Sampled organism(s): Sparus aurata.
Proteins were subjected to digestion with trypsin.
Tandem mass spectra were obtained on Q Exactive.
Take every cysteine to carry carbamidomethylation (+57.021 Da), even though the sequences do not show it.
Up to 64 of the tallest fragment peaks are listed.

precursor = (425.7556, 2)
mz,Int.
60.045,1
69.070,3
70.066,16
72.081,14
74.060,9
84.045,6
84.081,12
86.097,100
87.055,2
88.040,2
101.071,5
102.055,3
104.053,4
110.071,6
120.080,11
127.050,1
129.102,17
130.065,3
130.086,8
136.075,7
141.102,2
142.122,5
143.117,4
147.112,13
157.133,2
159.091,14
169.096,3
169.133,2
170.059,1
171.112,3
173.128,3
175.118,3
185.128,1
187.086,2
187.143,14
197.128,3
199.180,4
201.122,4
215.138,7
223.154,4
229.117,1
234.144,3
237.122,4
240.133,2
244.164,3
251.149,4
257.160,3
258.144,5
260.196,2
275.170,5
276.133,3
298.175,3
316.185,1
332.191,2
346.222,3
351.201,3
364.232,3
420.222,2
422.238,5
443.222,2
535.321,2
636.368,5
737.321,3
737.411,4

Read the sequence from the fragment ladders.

For precursor m/z 425.7556 and charge 2+: neutral mass 849.497 Da.

We read the y series from the C-terminus, starting from water plus a proton (19.018):
y1 147.112: +128.094 = K
y2 275.170: +128.058 = Q
y3 422.238: +147.068 = F
y4 535.321: +113.083 = L/I
y5 636.368: +101.047 = T
y6 737.411: +101.043 = T
Delta mass, final y ion to intact peptide (MH+): 113.09 = L/I

The b-ion series, read from the N-terminus, with a start of 1.007 (one proton):
b2 215.138: +214.131 = a gap that could be L/I + T
b3 316.185: +101.047 = T

Sequence matched: ITTLFQK (theoretical mass 849.496 Da). Telling L from I takes more than these masses.

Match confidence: 0.98
Labelled peaks: 147.112 [y1], 275.170 [y2], 422.238 [y3], 535.321 [y4], 636.368 [y5], 737.411 [y6], 215.138 [b2], 316.185 [b3], 129.102 [y1-H2O], 130.086 [y1-NH3], 257.160 [y2-H2O], 258.144 [y2-NH3], 197.128 [b2-H2O], 298.175 [b3-H2O], 187.143 [a2], 276.133 [int(FQ)], 74.060 [immonium T], 84.045 [immonium Q-NH3], 84.081 [immonium K-NH3], 86.097 [immonium L/I], 101.071 [immonium Q], 120.080 [immonium F]